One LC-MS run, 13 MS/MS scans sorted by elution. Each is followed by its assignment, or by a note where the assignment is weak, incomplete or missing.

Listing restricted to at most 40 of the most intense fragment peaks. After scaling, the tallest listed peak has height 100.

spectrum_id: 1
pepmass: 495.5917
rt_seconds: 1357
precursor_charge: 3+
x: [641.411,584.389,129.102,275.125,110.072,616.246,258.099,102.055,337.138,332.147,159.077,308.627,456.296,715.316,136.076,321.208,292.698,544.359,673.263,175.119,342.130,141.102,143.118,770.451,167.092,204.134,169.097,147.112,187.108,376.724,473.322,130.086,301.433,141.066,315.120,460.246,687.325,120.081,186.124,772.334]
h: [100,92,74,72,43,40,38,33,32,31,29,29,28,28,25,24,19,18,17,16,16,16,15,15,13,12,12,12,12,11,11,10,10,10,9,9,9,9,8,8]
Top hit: unidentified

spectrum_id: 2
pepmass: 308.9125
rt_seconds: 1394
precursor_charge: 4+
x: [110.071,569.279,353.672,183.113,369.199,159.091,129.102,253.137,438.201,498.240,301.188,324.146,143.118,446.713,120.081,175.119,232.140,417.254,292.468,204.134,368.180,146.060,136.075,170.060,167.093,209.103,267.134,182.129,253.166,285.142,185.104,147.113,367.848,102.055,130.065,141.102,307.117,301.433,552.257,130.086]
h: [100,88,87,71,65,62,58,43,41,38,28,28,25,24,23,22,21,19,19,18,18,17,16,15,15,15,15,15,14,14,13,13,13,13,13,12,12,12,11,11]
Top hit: IQVWHAEH[Carbamidomethyl]R 75%
Peaks accounted for: 102.06 is imm(E) | 110.07 is imm(H) | 159.09 is imm(W) | 175.12 is y1 | 185.10 is y2++ | 209.10 is internal HA | 285.14 is y4++ | 324.15 is internal WH | 353.67 is y5++ | 369.20 is y2 | 438.20 is y6-NH3++ | 446.71 is y6++ | 498.24 is y3 | 552.26 is y4-NH3 | 569.28 is y4

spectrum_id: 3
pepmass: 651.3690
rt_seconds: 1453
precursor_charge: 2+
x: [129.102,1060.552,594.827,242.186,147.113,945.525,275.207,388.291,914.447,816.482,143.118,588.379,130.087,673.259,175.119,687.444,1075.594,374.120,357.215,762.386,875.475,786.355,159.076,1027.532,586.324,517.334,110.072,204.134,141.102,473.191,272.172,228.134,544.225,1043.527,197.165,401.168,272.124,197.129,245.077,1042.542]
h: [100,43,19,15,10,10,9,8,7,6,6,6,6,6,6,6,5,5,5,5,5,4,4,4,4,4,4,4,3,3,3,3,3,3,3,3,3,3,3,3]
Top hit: LKDEEVAQ[Deamidated]LKK 99%
Peaks accounted for: 129.10 is y1-H2O | 130.09 is y1-NH3 | 147.11 is y1 | 242.19 is b2 | 245.08 is internal DE | 275.21 is y2 | 357.22 is b3 | 374.12 is internal DEE | 388.29 is y3 | 473.19 is internal DEEV | 517.33 is y4 | 594.83 is y10++ | 687.44 is y6 | 816.48 is y7 | 914.45 is b8 | 945.53 is y8 | 1027.53 is b9 | 1042.54 is y9-H2O | 1043.53 is y9-NH3 | 1060.55 is y9

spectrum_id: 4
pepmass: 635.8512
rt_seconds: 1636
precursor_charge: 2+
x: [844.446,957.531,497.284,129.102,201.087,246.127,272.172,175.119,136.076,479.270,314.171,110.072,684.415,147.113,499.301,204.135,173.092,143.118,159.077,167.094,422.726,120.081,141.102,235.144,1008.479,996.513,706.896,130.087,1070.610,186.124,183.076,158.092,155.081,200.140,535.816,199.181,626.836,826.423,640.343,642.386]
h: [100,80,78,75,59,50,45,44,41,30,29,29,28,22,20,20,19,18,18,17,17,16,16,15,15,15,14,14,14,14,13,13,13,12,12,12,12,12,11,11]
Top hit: EAIIC[Carbamidomethyl]K[Carbamidomethyl]NIPR 90%
Peaks accounted for: 158.09 is y1-NH3 | 173.09 is a2 | 175.12 is y1 | 183.08 is b2-H2O | 201.09 is b2 | 272.17 is y2 | 314.17 is b3 | 422.73 is y6++ | 479.27 is y7++ | 499.30 is y4 | 535.82 is y8++ | 684.42 is y5 | 844.45 is y6 | 957.53 is y7 | 1070.61 is y8

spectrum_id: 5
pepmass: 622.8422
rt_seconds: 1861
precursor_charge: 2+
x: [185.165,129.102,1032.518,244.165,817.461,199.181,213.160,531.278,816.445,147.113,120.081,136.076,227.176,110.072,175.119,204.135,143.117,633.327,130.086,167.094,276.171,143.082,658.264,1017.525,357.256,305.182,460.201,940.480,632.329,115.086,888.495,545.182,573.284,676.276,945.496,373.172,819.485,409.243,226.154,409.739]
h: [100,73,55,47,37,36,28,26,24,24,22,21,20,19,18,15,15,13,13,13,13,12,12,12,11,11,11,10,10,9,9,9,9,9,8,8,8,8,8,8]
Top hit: LVSESSD[Carbamidomethyl]ILPK 70%
Peaks accounted for: 129.10 is y1-H2O | 130.09 is y1-NH3 | 147.11 is y1 | 185.17 is a2 | 213.16 is b2 | 226.15 is y2-H2O | 244.17 is y2 | 373.17 is internal SD[Carbamidomethyl]I | 460.20 is internal SSD[Carbamidomethyl]I | 816.45 is y7 | 945.50 is y8 | 1032.52 is y9

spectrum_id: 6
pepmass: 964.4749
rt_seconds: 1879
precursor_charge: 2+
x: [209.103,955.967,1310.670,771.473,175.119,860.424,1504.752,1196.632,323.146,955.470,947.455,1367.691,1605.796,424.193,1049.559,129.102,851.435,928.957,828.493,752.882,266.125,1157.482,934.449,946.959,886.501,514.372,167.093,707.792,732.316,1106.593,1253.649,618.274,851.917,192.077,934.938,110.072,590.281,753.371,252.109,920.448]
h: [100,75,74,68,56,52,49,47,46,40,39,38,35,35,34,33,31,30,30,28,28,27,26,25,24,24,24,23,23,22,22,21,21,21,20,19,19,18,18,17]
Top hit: AHNTH[Carbamidomethyl]NFYDQELILR 75%
Peaks accounted for: 110.07 is imm(H) | 175.12 is y1 | 209.10 is b2 | 252.11 is internal HN | 323.15 is b3 | 424.19 is b4 | 514.37 is y4 | 590.28 is a5 | 618.27 is b5 | 707.79 is b11++ | 732.32 is b6 | 752.88 is y11++ | 771.47 is y6 | 851.92 is y13-NH3++ | 860.42 is y13++ | 886.50 is y7 | 920.45 is y14-NH3++ | 928.96 is y14++ | 955.47 is p-H2O++ | 955.97 is p-NH3++ | 1049.56 is y8 | 1157.48 is b9 | 1196.63 is y9 | 1310.67 is y10 | 1504.75 is y11 | 1605.80 is y12

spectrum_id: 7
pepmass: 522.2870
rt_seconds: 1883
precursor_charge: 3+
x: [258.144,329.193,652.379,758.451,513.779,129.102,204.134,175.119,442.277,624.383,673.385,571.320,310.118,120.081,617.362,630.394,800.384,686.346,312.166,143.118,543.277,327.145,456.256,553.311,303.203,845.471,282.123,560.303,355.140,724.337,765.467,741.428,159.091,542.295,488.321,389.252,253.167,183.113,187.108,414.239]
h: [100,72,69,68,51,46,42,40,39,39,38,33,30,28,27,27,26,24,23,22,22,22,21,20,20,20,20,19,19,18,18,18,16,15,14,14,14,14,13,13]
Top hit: LRE[Carbamidomethyl]PVLNDELPGR 50% or [Carbamidomethyl]-LREPVLNDELPGR 20%
Peaks accounted for (best match): 175.12 is y1 | 253.17 is b2-NH3 | 312.17 is y3-NH3 | 329.19 is y3 | 442.28 is y4 | 456.26 is b3 | 553.31 is b4 | 571.32 is y5 | 624.38 is a5 | 652.38 is b5 | 686.35 is y6 | 765.47 is b6 | 800.38 is y7

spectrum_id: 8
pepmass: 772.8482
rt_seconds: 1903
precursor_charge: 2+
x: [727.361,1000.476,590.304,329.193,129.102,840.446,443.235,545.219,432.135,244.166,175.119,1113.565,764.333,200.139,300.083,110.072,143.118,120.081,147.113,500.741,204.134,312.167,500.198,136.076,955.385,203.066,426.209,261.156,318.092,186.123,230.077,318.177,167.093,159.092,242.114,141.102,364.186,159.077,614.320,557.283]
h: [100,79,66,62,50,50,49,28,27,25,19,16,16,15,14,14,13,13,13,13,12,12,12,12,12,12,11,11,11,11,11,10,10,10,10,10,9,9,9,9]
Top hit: no reliable match

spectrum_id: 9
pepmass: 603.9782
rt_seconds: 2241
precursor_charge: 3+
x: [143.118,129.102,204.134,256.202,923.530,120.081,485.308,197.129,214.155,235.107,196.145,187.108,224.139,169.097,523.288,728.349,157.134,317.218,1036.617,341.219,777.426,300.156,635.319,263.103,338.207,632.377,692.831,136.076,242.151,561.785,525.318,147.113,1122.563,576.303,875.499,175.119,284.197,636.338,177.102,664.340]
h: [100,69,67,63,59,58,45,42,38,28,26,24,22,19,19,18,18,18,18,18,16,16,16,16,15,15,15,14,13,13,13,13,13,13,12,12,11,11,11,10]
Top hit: no peptide assigned

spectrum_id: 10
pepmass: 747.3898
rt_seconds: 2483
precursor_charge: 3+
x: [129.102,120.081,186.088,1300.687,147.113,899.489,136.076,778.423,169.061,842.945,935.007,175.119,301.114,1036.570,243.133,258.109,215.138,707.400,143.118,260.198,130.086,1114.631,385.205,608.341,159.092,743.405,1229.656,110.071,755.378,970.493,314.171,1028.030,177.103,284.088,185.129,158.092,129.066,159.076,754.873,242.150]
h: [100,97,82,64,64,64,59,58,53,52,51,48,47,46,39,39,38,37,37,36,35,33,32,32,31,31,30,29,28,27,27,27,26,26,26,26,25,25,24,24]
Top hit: GQN[Deamidated]AALEAAIADAEQRGELAIK 99%
Peaks accounted for: 129.10 is y1-H2O | 130.09 is y1-NH3 | 147.11 is y1 | 158.09 is a2 | 169.06 is b2-NH3 | 185.13 is internal AL | 186.09 is b2 | 215.14 is internal LE-CO | 243.13 is internal LE | 258.11 is internal EQ | 260.20 is y2 | 284.09 is b3-NH3 | 301.11 is b3 | 314.17 is internal ALE | 385.21 is internal AALE | 707.40 is y13++ | 778.42 is y15++ | 842.95 is y16++ | 899.49 is y17++ | 935.01 is y18++ | 1028.03 is y20++ | 1114.63 is y10 | 1229.66 is y11 | 1300.69 is y12

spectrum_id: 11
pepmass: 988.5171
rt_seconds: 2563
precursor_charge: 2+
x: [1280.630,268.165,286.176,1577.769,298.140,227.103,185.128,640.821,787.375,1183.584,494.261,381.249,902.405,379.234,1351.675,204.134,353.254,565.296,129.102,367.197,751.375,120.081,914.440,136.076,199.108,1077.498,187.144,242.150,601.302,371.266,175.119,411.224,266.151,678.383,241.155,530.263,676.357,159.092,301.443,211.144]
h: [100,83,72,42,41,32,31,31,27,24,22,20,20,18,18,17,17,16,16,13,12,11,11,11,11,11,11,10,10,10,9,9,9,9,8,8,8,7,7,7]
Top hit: no reliable match

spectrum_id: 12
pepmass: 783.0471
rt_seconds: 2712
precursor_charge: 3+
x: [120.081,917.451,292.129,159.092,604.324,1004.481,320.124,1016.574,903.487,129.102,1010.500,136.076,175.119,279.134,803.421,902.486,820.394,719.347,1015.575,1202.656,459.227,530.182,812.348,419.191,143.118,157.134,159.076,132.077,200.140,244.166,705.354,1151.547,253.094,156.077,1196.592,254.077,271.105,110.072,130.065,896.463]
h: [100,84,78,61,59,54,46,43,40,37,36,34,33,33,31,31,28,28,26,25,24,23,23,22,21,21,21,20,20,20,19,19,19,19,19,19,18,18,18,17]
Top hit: D[Carbamidomethyl]FVVQHLNWFSPTDGVIC[Carbamidomethyl]R 45% or [Carbamidomethyl]-DFVVQHLNWFSPTDGVIC[Carbamidomethyl]R 25%
Peaks accounted for (best match): 110.07 is imm(H) | 120.08 is imm(F) | 159.09 is imm(W) | 175.12 is y1 | 292.13 is a2 | 320.12 is b2 | 419.19 is b3 | 459.23 is y8++ | 604.32 is y5 | 719.35 is y6 | 820.39 is y7 | 896.46 is b7 | 917.45 is y8 | 1004.48 is y9 | 1010.50 is b8 | 1151.55 is y10 | 1196.59 is b9

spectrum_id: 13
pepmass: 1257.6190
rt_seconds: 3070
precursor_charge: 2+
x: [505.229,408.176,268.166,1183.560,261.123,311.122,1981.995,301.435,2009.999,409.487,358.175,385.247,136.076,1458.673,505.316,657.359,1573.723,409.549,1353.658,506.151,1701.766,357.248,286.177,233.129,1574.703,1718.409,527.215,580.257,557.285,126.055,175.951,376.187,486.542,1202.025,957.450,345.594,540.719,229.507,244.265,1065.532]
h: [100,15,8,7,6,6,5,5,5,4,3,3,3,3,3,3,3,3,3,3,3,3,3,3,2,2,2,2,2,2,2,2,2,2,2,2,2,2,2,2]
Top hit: ATLVLDSLQDFQPELFGLPPYE with a sodium ion in place of a proton (+21.982 Da); the site is not settled 40%
Peaks accounted for: 136.08 is imm(Y) | 233.13 is internal PY-CO | 261.12 is internal PY | 268.17 is b3-H2O | 286.18 is b3 | 311.12 is y2 | 357.25 is a4 | 358.18 is internal PPY | 385.25 is b4 | 408.18 is y3 | 505.23 is y4 | 1183.56 is y10 | 1458.67 is y12 | 1573.72 is y13 | 1701.77 is y14 | 2010.00 is b18

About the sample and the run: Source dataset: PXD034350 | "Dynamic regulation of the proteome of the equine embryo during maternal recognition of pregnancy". The sample derives from Equus caballus. The sample: material: embryo (conceptus). Protein digestion was performed with trypsin. Run on Q Exactive HF, fragmented with HCD.